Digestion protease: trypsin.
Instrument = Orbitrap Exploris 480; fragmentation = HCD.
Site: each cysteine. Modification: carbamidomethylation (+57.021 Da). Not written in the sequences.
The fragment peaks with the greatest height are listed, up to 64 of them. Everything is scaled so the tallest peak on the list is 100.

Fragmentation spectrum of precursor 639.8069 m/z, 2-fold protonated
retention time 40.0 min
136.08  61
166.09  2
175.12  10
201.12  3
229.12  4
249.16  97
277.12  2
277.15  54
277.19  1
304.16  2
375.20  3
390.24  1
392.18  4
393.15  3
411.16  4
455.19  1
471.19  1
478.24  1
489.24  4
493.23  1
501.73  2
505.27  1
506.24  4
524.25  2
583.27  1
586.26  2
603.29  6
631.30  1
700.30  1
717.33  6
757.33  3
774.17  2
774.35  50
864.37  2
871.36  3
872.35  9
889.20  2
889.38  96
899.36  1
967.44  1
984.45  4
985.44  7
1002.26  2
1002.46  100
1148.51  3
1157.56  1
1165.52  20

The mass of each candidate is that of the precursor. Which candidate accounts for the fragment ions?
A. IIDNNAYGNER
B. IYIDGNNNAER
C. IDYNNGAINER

B, sequence IYIDGNNNAER. Matched b and y ions per candidate: 4 for A, 15 for B and 6 for C.

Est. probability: 99%
Ions assigned:
Imm-Y 136.08
y1 175.12
ID-CO internal 201.12
ID internal 229.12
a2 249.16
b2 277.15
y2 304.16
y3 375.20
b3 390.24
YID internal 392.18
y4 489.24
y9^2+ 501.73
b4 505.27
y10^2+ 583.27
y5-NH3 586.26
y5 603.29
y6-NH3 700.30
y6 717.33
y7-NH3 757.33
y7 774.35
y8-H2O 871.36
y8-NH3 872.35
y8 889.38
y9-H2O 984.45
y9-NH3 985.44
y9 1002.46
y10 1165.52